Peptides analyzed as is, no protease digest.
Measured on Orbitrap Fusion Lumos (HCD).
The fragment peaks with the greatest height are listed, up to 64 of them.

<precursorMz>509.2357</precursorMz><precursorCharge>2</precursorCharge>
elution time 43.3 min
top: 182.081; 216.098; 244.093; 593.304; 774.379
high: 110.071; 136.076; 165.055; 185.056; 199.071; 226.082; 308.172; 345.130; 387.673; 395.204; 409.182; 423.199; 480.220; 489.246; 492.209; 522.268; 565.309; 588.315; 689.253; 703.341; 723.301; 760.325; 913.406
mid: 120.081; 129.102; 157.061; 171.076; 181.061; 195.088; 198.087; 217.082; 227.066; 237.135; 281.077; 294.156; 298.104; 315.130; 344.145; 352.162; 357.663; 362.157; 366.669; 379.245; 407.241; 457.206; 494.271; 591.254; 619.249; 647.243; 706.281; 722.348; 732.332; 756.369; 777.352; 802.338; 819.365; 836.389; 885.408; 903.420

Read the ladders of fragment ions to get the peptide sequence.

The precursor ion at m/z 509.2357 carries charge 2+, so its neutral mass is 1016.457 Da.

In the y series, reading runs from the C-terminus and begins at water plus a proton (19.018):
y1 182.081: +163.063 = Y
y 489.246: +307.165 = an unresolved gap
y 588.315: +99.069 = V
y 703.341: +115.026 = D
y 774.379: +71.038 = A
y 903.420: +129.041 = E
Subtracting the last y ion from MH+: 114.04 = N

b ladder as read from the N-terminus, with a proton (1.007) as the base:
b2 244.093: +243.086 = a mass that would fit D + Q, or E + N, or G + W
b3 315.130: +71.037 = A
b 723.301: +408.171 = an unresolved gap
b 836.389: +113.088 = L/I
MH+ - H2O - last b ion: 163.06 = Y

Joining the ladders at b 723.301 and y 489.246: 194.08 = a mass that would fit G + H

The steps fix NEADV[194.08 Da]LY, where a mass stands for residues that they leave open. L = Leu or Ile.

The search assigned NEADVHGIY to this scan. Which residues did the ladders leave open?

The gap of 194.08 is HG, calculated 194.080.
Calculated mass 1016.456 Da; observed 1016.457 Da.

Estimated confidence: 99%
Matched peaks:
a2+	216.098
y7+	774.379
y1+	182.081
b2+	244.093
y4+	489.246
b2-H2O+	226.082
imm(Y)	136.076
y6+	703.341
y5+	588.315
int(ADVH)	423.199
imm(H)	110.071
int(DVHG)	409.182
int(HGI)	308.172
b7+	723.301
int(VH)	237.135
b3+	315.130
y8+	903.420
b7-NH3+	706.281
int(DVH)	352.162
int(HG)	195.088
b8+	836.389
int(VHGI)	407.241
int(VHG)	294.156
b2-NH3+	227.066
y7-H2O+	756.369
b7++	362.157
b8-NH3+	819.365
y8-H2O+	885.408
b3-NH3+	298.104